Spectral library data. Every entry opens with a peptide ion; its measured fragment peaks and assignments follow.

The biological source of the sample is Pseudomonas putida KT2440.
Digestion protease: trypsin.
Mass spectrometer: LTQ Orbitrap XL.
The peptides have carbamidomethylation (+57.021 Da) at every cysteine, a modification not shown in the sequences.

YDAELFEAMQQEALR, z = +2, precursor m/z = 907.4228
<peaks>
136.075 ... 28% [imm(Y)];
175.119 ... 15% [y1];
201.086 ... 19% [int(AE)];
279.096 ... 40% [b2];
314.171 ... 8% [int(AEL)];
316.114 ... 21% [int(DAE)];
350.133 ... 28% [b3];
359.237 ... 8% [y3];
429.198 ... 8% [int(DAEL)];
479.176 ... 29% [b4];
616.336 ... 8% [y5];
676.303 ... 4%;
744.397 ... 26% [y6];
875.439 ... 38% [y7];
909.463 ... 31%;
946.473 ... 57% [y8];
1024.522 ... 4%;
1075.513 ... 72% [y9];
1222.587 ... 100% [y10];
1335.664 ... 35% [y11]
</peaks>
How sure: near certain

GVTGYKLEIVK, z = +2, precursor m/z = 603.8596
<peaks>
84.082 ... 26% [imm(K-NH3)];
86.097 ... 26% [imm(L/I)];
129.102 ... 100% [a2];
130.086 ... 25% [y1-NH3];
136.075 ... 2% [imm(Y)];
147.113 ... 52% [y1];
157.098 ... 22% [b2];
175.120 ... 4%;
246.181 ... 19% [y2];
475.288 ... 2% [y8 2+];
525.814 ... 44% [y9 2+];
601.394 ... 2% [y5];
729.489 ... 5% [y6];
805.452 ... 5%;
848.452 ... 12% [b8];
949.571 ... 9% [y8];
961.537 ... 10% [b9];
1050.623 ... 14% [y9]
</peaks>
How sure: near certain